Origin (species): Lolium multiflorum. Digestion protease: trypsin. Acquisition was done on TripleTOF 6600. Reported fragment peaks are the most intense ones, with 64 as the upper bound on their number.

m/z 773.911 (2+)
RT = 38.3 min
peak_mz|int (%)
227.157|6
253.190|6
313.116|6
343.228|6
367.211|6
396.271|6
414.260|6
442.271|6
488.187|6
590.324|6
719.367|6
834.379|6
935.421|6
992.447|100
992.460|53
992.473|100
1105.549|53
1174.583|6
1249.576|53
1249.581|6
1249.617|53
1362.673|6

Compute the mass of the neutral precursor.
Multiplying (m/z − 1.00728) by 2 gives a neutral mass of 1545.807 Da.

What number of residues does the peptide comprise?
Number of residues: 15.

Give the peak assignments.
590.324 y5, 719.367 y6, 834.379 y7, 935.421 y8, 992.460 y9, 1105.549 y10, 1249.617 y12, 1362.673 y13, 442.271 b5, 1174.583 y11-H2O

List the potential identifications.
LAIGSIGTDENSLTR
Conf.: very high, 99%

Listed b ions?
b5.